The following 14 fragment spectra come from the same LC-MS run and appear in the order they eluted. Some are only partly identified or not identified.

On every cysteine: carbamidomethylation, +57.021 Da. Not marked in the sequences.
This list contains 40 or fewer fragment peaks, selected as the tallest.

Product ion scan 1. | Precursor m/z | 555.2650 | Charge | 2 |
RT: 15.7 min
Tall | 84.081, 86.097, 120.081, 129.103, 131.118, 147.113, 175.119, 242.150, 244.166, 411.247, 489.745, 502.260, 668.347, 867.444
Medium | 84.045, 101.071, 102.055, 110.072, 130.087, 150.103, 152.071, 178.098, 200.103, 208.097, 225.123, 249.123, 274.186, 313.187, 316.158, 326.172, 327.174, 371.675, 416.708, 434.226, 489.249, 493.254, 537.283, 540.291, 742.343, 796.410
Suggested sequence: not identified
Neutral mass: 1108.515 Da
Several fragments fit a peptide of similar m/z: LQAQQEHVR, 2+, precursor 554.80. Ions: 175.119 = y1 | 242.150 = b2 | 274.186 = y2 | 313.187 = b3 | 411.247 = y3 | 540.291 = y4 | 668.347 = y5 | 796.410 = y6 | 867.444 = y7

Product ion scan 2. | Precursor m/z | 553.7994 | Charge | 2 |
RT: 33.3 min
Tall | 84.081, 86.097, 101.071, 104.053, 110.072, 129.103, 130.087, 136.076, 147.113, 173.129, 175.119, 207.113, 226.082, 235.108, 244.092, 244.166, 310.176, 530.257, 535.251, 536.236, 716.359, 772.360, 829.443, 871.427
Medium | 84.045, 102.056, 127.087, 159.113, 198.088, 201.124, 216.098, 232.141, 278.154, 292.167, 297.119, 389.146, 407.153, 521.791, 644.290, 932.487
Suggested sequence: TVTREELMK
Confidence: leaning
Could also be: n/a
Neutral mass: 1105.584 Da
Marked peaks: 147.113 = y1 | 278.154 = y2 | 201.124 = b2 | 716.359 = b6 | 829.443 = b7 | 129.103 = y1-H2O | 130.087 = y1-NH3 | 173.129 = a2 | 84.045 = imm E-H2O | 84.081 = imm K-NH3 | 86.097 = imm L/I | 102.056 = imm E | 104.053 = imm M

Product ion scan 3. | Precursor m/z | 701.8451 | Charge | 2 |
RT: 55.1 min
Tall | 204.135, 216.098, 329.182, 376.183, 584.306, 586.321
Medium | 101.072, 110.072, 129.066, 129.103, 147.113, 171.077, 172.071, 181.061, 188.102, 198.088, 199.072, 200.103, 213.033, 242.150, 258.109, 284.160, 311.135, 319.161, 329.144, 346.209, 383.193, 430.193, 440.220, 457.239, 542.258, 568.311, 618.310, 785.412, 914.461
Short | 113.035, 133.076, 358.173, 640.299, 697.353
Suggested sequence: unknown
Neutral mass: 1401.676 Da

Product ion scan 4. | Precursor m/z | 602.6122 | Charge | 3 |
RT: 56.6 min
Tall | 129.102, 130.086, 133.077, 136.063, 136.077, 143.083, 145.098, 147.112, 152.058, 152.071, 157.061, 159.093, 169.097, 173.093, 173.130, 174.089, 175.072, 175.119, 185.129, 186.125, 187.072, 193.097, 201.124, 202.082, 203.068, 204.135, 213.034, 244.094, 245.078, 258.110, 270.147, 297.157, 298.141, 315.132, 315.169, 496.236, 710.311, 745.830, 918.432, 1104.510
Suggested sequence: unidentified
Neutral mass: 1804.815 Da

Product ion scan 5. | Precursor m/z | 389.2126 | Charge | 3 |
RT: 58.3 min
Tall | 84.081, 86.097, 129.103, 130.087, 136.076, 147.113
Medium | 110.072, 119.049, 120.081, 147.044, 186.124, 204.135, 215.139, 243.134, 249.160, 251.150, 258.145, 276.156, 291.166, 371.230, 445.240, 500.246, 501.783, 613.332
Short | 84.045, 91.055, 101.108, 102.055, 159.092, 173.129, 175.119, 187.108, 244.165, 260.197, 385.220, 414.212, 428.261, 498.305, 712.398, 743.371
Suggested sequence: YLDRLDVSGK
Confidence: fairly confident
Could also be: n/a
Calculated monoisotopic mass: 1164.6139 Da
Matched intensity: 70%
Bonds covered: 5 of 9
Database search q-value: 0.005
From protein: Spectrin beta chain (unc-70, E0AHA7)
Neutral mass: 1164.616 Da
Marked peaks: 147.113 = y1 | 204.135 = y2 | 291.166 = y3 | 445.240 = y8(2+) | 501.783 = y9(2+) | 129.103 = y1-H2O | 130.087 = y1-NH3 | 186.124 = y2-H2O | 187.108 = y2-NH3 | 249.160 = a2 | 385.220 = LDR internal | 498.305 = LDRL internal | 500.246 = DRLD internal | 84.081 = imm K-NH3 | 86.097 = imm L/I | 101.108 = imm K | 136.076 = imm Y

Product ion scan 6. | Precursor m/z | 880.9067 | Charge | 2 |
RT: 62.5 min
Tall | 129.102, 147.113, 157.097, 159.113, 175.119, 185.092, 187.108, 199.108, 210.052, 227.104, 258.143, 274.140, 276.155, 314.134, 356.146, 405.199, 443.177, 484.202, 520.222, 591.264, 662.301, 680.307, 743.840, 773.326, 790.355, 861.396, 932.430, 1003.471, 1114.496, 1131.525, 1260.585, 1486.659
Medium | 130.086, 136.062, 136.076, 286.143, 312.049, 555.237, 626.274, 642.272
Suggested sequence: unidentified
Neutral mass: 1759.799 Da

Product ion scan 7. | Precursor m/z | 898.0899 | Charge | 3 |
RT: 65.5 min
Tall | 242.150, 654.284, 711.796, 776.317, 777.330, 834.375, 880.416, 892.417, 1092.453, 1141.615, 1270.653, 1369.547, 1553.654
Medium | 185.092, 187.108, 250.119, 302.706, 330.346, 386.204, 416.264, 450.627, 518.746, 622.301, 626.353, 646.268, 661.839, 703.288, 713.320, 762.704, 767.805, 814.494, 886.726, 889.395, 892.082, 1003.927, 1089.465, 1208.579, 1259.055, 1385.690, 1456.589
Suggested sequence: no reliable match
Neutral mass: 2691.248 Da

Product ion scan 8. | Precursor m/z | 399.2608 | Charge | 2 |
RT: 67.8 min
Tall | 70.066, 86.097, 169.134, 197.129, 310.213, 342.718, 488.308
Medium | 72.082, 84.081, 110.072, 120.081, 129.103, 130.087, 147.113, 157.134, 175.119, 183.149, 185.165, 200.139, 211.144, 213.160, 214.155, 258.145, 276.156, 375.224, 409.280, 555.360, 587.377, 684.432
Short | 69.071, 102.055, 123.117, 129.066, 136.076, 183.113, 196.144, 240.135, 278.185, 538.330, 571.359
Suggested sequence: IPVIVEK
Confidence: fairly confident
Could also be: n/a
Calculated monoisotopic mass: 796.5058 Da
Matched intensity: 85%
Bonds covered: 6 of 6
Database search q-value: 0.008
From protein: Protein lgg-1 (lgg-1, Q09490)
Neutral mass: 796.507 Da
Marked peaks: 147.113 = y1 | 276.156 = y2 | 375.224 = y3 | 488.308 = y4 | 587.377 = y5 | 684.432 = y6 | 342.718 = y6(2+) | 211.144 = b2 | 310.213 = b3 | 129.103 = y1-H2O | 130.087 = y1-NH3 | 258.145 = y2-H2O | 183.149 = a2 | 169.134 = PV-CO internal | 185.165 = VI-CO internal | 197.129 = PV internal | 213.160 = VI internal | 409.280 = PVIV internal | 70.066 = imm P | 72.082 = imm V | 84.081 = imm K-NH3 | 86.097 = imm L/I | 102.055 = imm E

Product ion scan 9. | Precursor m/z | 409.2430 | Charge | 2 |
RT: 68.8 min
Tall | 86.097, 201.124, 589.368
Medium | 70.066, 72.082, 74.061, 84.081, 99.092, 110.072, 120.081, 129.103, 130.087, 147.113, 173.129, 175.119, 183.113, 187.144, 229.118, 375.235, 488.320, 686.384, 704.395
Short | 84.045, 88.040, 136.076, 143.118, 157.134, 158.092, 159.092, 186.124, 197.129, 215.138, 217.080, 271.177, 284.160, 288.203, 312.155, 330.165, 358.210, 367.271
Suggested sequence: LDTLSIR
Confidence: fairly confident
Could also be: IDTLSIR, doubtful
Leucine and isoleucine cannot be told apart here.
Calculated monoisotopic mass: 816.4705 Da
Matched intensity: 72%
Bonds covered: 6 of 6
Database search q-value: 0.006
Neutral mass: 816.471 Da
Marked peaks (top candidate): 175.119 = y1 | 288.203 = y2 | 375.235 = y3 | 488.320 = y4 | 589.368 = y5 | 704.395 = y6 | 229.118 = b2 | 330.165 = b3 | 158.092 = y1-NH3 | 271.177 = y2-NH3 | 358.210 = y3-NH3 | 686.384 = y6-H2O | 312.155 = b3-H2O | 201.124 = a2 | 187.144 = TL-CO internal | 197.129 = TL-H2O internal | 215.138 = TL internal | 217.080 = DT internal | 74.061 = imm T | 86.097 = imm L/I | 88.040 = imm D

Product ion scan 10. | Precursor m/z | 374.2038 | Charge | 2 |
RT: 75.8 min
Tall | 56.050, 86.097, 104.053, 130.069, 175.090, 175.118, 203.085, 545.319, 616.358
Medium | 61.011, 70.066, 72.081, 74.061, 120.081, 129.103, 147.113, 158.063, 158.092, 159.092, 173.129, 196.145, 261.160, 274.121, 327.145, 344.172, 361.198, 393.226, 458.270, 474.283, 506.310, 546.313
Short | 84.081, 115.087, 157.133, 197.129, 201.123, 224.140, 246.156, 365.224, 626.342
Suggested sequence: no peptide assigned
Neutral mass: 746.393 Da

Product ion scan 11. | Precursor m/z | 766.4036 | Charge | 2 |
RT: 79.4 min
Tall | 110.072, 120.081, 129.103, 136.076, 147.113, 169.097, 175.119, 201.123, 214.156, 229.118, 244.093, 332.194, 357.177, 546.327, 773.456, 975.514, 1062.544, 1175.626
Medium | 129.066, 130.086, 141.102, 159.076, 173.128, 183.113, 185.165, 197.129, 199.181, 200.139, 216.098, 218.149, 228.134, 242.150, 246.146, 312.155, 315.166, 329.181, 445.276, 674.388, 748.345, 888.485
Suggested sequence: no reliable match
Neutral mass: 1530.793 Da

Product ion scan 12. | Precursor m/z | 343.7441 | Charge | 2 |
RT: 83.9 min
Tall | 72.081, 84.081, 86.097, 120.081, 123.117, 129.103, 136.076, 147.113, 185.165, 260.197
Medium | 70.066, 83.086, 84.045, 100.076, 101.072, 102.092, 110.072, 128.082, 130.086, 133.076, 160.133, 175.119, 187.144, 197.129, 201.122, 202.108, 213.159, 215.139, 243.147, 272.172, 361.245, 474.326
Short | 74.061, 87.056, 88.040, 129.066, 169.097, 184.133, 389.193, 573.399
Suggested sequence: no reliable match
Neutral mass: 685.474 Da

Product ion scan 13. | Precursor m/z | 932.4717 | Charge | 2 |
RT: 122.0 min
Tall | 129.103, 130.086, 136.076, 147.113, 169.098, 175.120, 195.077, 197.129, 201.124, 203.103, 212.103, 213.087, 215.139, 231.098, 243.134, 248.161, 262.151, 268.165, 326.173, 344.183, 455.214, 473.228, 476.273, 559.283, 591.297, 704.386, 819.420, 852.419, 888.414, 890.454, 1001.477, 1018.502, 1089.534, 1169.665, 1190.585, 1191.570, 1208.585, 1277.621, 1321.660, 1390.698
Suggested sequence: unassigned
Neutral mass: 1862.929 Da
Several fragments fit a peptide of similar m/z: LETELSTAQADLDEVTK, 2+, precursor 931.97. Ions: 147.113 = y1 | 243.134 = b2 | 248.161 = y2 | 344.183 = b3 | 473.228 = b4 | 476.273 = y4 | 591.297 = y5 | 704.386 = y6 | 1018.502 = y9 | 1190.585 = y11 | 1277.621 = y12 | 1390.698 = y13

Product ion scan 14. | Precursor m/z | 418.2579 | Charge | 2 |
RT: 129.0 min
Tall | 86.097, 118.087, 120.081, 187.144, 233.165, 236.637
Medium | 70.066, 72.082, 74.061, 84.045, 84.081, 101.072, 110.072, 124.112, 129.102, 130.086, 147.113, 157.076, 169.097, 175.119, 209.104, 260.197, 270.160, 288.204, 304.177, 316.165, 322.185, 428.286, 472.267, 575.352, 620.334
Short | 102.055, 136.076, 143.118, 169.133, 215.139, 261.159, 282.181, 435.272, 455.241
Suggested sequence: LFFPALK
Confidence: leaning
Could also be: n/a
Neutral mass: 834.501 Da
Marked peaks: 147.113 = y1 | 260.197 = y2 | 428.286 = y4 | 575.352 = y5 | 261.159 = b2 | 129.102 = y1-H2O | 130.086 = y1-NH3 | 233.165 = a2 | 169.097 = PA internal | 282.181 = PAL internal | 316.165 = FPA internal | 70.066 = imm P | 84.081 = imm K-NH3 | 86.097 = imm L/I | 120.081 = imm F

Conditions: The study covers Caenorhabditis elegans and Homo sapiens. The digesting enzyme was trypsin. Mass spectrometer: Q Exactive HF. Fragmentation method: HCD.